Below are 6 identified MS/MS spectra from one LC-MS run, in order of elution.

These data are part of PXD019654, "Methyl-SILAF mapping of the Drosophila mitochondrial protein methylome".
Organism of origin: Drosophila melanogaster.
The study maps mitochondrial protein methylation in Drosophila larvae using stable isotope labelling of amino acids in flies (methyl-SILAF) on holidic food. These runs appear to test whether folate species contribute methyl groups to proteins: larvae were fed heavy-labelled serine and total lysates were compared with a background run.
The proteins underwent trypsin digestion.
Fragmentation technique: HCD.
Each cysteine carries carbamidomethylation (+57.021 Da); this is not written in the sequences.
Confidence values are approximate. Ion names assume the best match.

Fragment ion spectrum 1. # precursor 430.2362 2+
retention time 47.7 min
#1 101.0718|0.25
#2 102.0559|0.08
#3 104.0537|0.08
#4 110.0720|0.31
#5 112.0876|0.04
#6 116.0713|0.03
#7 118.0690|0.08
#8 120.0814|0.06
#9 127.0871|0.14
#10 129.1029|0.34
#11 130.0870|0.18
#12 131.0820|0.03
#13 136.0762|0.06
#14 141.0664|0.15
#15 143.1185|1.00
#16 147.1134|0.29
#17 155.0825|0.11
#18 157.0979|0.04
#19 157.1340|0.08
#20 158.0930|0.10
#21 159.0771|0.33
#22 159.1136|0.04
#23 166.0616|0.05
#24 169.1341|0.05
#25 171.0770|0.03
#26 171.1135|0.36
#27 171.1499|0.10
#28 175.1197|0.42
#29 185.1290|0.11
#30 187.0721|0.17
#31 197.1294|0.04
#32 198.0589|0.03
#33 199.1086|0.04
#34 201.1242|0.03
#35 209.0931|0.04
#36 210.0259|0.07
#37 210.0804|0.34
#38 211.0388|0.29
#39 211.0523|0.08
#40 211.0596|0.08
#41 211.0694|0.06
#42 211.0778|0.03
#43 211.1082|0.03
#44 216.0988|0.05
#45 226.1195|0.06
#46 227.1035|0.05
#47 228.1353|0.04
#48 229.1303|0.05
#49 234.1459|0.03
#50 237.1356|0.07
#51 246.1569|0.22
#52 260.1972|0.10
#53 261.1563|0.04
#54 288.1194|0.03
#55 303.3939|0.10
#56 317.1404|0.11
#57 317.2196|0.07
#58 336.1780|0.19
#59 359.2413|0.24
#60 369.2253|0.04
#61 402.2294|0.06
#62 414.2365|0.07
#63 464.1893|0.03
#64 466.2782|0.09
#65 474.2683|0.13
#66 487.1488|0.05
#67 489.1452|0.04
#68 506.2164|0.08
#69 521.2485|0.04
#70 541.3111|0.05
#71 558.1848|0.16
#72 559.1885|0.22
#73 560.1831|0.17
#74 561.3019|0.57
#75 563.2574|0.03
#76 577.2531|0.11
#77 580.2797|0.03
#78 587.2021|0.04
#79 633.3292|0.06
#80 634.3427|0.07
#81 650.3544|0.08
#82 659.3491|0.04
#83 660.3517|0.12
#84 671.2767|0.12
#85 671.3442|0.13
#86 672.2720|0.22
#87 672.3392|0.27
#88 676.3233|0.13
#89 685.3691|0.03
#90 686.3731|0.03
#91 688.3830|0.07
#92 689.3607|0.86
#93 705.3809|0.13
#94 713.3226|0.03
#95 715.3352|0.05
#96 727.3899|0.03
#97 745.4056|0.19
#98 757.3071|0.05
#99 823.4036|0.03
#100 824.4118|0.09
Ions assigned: 101.0718: immonium Q | 112.0876: immonium R-NH3 | 143.1185: a2 | 158.0930: y1-NH3 | 171.1135: b2 | 175.1197: y1 | 229.1303: y2-NH3 | 246.1569: y2 | 336.1780: y6-H2O 2+ | 359.2413: y3 | 474.2683: y4 | 561.3019: y5 | 671.3442: y6-H2O | 672.3392: y6-NH3 | 689.3607: y6
Candidates: {"AVQSDLAR": "firm, 99%"}
Elemental formula: C35H62N12O13; Backbone bonds with an ion: 6 of 7; Protein match: peptidylprolyl isomerase (zda, Q7K3D4)

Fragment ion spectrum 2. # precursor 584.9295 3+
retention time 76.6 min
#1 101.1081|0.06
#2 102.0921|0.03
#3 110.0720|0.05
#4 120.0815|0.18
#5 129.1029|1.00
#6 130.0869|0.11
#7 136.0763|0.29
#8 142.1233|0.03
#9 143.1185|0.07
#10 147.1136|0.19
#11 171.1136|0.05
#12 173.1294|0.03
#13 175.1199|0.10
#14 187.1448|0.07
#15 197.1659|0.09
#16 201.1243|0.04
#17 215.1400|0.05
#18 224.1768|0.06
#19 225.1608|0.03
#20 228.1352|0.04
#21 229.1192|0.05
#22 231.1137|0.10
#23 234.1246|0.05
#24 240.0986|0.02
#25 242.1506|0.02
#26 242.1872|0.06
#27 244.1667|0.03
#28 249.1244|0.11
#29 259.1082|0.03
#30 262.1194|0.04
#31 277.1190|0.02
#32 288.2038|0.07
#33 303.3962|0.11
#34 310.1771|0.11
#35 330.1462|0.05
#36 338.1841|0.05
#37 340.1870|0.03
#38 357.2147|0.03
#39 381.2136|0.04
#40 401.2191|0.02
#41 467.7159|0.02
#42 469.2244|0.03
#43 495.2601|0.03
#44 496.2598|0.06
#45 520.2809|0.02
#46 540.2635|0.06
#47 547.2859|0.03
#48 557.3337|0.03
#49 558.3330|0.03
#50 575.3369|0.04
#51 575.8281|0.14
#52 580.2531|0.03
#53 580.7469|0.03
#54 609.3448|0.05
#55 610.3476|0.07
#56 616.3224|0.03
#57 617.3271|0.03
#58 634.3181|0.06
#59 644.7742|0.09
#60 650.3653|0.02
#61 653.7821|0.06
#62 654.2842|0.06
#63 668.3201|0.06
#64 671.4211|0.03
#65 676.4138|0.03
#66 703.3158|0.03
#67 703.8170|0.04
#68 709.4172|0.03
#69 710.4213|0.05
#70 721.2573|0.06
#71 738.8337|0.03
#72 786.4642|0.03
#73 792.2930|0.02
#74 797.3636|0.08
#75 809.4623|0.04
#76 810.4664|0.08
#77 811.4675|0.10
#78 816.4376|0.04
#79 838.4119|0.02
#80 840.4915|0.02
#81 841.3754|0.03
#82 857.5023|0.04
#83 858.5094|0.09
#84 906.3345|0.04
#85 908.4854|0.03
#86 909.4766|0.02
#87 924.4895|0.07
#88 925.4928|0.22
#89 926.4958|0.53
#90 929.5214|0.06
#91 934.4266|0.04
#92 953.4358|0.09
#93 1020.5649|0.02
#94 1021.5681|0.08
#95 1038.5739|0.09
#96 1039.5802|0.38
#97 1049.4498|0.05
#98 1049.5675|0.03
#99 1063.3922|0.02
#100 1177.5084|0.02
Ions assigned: 110.0720: immonium H | 120.0815: immonium F | 175.1199: y1 | 249.1244: a2 | 259.1082: b2-H2O | 262.1194: y4-NH3 2+ | 277.1190: b2 | 330.1462: b3-H2O | 467.7159: y7 2+ | 469.2244: y3 | 540.2635: y4 | 580.2531: y9-H2O 2+ | 580.7469: y9-NH3 2+ | 644.7742: y10-H2O 2+ | 653.7821: y10 2+ | 654.2842: y10 2+ iso1 | 668.3201: y5 | 703.3158: y11 2+ | 703.8170: y11 2+ iso1 | 738.8337: y12 2+ | 797.3636: y6 | 934.4266: y7 | 1049.4498: y8 | 1177.5084: y9
Candidates: {"EFAVEQDHEQAM[+15.9949]FR": "firm, 99%"}
Elemental formula: C75H109N21O26S; Backbone bonds with an ion: 11 of 13

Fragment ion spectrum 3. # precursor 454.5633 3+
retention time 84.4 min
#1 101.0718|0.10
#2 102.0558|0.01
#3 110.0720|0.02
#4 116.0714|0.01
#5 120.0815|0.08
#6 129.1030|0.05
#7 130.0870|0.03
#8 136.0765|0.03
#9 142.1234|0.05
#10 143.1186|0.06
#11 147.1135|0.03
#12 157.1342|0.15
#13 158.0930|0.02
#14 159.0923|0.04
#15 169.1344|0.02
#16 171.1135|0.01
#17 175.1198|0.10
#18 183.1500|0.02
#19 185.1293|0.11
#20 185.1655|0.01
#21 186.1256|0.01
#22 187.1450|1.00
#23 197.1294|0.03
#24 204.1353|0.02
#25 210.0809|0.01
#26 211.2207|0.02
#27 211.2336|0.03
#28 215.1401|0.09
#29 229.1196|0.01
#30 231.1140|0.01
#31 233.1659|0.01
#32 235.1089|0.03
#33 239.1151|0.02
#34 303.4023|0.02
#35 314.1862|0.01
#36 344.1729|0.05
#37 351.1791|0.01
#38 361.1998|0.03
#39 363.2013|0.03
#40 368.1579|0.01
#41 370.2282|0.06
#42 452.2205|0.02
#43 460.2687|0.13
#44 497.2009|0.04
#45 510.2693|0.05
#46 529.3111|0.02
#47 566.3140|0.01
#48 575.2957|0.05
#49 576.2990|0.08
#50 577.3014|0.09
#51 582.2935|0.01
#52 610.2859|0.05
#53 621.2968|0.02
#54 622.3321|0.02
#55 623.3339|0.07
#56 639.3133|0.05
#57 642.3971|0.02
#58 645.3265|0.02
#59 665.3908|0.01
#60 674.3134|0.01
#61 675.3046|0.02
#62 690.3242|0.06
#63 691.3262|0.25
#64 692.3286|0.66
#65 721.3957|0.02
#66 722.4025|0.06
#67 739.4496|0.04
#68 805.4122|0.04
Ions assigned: 102.0558: immonium E | 110.0720: immonium H | 120.0815: immonium F | 158.0930: y1-NH3 | 175.1198: y1 | 239.1151: b2 | 363.2013: y3 | 368.1579: b3 | 497.2009: b4 | 510.2693: y4 | 582.2935: a5 | 610.2859: b5 | 621.2968: y5-H2O | 639.3133: y5
Candidates: {"THEEIIEFSTR": "good, 90%"}
Elemental formula: C59H92N16O21; Backbone bonds with an ion: 8 of 10; Protein match: Acyl-coenzyme A oxidase (Acox57D-p, Q7K0I0)

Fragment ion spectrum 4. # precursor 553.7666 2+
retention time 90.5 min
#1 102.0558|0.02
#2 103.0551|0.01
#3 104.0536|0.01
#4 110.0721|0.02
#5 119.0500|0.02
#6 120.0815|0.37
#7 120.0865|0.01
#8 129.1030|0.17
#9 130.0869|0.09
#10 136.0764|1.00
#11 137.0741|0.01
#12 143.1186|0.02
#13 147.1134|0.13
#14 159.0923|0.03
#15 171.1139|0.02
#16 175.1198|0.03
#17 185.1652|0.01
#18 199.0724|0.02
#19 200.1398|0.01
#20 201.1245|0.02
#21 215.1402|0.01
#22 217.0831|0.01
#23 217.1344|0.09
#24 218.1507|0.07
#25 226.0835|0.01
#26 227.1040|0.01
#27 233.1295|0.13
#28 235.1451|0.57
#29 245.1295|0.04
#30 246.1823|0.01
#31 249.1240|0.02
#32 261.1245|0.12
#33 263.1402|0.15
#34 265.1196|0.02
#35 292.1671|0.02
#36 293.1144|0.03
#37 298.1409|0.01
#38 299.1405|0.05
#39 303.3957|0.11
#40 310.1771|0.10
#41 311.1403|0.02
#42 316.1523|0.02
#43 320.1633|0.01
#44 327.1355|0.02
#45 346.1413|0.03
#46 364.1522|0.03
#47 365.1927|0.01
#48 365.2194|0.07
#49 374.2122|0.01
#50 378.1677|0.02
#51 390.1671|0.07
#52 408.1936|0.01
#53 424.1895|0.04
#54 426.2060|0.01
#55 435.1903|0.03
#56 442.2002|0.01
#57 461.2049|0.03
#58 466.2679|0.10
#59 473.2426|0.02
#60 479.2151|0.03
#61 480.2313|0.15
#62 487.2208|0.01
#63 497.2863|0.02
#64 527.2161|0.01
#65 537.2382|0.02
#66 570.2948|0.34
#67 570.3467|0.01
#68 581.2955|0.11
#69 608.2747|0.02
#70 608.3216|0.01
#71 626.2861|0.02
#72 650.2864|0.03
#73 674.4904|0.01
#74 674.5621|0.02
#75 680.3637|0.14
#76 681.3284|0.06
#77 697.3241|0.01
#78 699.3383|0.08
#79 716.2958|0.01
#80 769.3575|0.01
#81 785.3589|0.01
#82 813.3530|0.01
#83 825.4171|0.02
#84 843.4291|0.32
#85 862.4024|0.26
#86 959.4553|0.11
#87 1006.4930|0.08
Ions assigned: 102.0558: immonium E | 120.0815: immonium F | 129.1030: y1-H2O | 130.0869: y1-NH3 | 136.0764: immonium Y | 147.1134: y1 | 217.1344: a2 | 227.1040: internal EP | 233.1295: internal PY-CO | 245.1295: b2 | 261.1245: internal PY | 265.1196: internal YE-CO | 292.1671: y2-H2O | 293.1144: internal YE | 299.1405: internal YY-CO | 310.1771: y2 | 327.1355: internal YY | 390.1671: internal PYE | 408.1936: b3 | 424.1895: internal PYY | 473.2426: y3 | 480.2313: y7 2+ | 487.2208: internal PYEP | 537.2382: b4 | 570.2948: y4 | 650.2864: internal PYEPY | 681.3284: y5-H2O | 699.3383: y5 | 813.3530: internal PYEPYY | 862.4024: y6 | 959.4553: y7
Candidates: {"FPYEPYYK": "firm, 99%"}
Elemental formula: C57H71N9O14; Backbone bonds with an ion: 7 of 7; Protein match: Large ribosomal subunit protein uL15m (mRpL15, Q8T9L3)
Probably mixed in: VYYVDTFAK, charge 2, m/z 553.29; its peaks: 218.1507: y2 | 263.1402: b2 | 365.2194: y3 | 426.2060: b3 | 466.2679: y4 | 581.2955: y5 | 680.3637: y6 | 843.4291: y7 | 1006.4930: y8

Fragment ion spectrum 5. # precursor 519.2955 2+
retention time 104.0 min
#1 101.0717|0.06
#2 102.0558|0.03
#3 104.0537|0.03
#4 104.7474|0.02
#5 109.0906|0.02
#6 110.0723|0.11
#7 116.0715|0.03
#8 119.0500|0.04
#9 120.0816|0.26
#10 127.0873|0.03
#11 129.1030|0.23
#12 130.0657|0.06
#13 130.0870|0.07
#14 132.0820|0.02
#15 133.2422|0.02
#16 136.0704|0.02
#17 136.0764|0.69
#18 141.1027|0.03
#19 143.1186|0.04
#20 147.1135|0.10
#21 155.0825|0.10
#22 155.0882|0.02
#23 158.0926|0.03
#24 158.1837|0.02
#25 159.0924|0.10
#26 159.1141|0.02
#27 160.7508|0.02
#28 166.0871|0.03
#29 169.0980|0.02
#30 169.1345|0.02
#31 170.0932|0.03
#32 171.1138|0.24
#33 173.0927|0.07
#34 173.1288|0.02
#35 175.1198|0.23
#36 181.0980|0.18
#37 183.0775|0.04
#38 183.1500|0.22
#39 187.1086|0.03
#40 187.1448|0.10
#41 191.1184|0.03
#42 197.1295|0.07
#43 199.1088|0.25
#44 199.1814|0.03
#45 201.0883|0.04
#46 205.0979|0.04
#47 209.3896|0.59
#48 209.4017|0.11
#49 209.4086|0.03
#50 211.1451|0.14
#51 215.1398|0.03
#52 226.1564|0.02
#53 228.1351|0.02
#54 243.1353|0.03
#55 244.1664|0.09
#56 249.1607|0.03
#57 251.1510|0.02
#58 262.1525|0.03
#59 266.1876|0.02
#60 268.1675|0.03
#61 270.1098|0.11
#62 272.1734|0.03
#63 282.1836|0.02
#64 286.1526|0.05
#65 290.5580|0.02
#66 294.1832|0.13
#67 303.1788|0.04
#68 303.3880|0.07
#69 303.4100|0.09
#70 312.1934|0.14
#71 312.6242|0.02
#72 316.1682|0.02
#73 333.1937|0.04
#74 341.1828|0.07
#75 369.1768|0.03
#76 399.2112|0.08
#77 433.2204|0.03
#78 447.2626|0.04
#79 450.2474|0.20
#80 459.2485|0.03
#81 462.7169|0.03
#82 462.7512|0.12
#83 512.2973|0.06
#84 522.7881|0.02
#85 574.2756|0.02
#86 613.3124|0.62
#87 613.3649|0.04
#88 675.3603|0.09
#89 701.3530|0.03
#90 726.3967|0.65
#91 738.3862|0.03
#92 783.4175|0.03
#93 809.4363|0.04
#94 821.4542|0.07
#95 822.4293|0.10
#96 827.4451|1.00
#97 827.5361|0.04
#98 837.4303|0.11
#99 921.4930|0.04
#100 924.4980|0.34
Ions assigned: 101.0717: immonium Q | 120.0816: immonium F | 136.0764: immonium Y | 158.0926: y1-NH3 | 171.1138: internal PT-CO | 175.1198: y1 | 181.0980: internal PT-H2O | 183.1500: a2 | 187.1448: internal TL-CO | 197.1295: internal TL-H2O | 199.1088: internal PT | 211.1451: b2 | 215.1398: internal TL | 286.1526: y2-NH3 | 294.1832: b3-H2O | 303.1788: y2 | 312.1934: b3 | 433.2204: y3-NH3 | 450.2474: y3 | 462.7512: y7 2+ | 613.3124: y4 | 726.3967: y5 | 809.4363: y6-H2O | 827.4451: y6 | 924.4980: y7
Candidates: {"LPTLYFQR": "firm, 99%"}
Elemental formula: C50H76N12O12; Backbone bonds with an ion: 7 of 7; Protein match: SD01848p (CPT2, Q8MQY1)

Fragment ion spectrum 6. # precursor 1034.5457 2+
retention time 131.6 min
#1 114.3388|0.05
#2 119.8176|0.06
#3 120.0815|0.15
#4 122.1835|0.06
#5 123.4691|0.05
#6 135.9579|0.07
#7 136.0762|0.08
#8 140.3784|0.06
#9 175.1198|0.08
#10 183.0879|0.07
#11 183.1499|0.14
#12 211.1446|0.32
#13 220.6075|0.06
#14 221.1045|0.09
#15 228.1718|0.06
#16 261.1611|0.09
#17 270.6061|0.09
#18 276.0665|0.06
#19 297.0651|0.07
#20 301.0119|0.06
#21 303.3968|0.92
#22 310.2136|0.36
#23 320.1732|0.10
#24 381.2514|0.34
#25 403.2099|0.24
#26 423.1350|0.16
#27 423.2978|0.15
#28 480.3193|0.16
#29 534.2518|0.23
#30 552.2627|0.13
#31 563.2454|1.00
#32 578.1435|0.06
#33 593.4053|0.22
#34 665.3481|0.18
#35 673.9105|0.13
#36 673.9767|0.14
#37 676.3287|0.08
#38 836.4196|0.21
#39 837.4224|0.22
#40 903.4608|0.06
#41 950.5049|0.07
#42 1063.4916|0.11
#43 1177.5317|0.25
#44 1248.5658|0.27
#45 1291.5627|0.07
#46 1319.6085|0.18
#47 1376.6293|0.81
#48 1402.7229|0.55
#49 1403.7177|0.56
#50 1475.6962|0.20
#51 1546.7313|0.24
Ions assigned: 175.1198: y1 | 310.2136: b3 | 381.2514: internal PLVA | 423.2978: b4 | 480.3193: internal PLVAV | 563.2454: y4 | 593.4053: b6 | 676.3287: y5 | 903.4608: y7 | 1063.4916: y8 | 1177.5317: y9 | 1248.5658: y10 | 1319.6085: y11 | 1376.6293: y12 | 1475.6962: y13 | 1546.7313: y14
Candidates: {"LVPLVAVGAANCINIPCMR": "good, 85%"}
Elemental formula: C89H154N26O24S3; Backbone bonds with an ion: 13 of 18; Protein match: Sideroflexin-1-3 (Sfxn1-3, Q9VN13)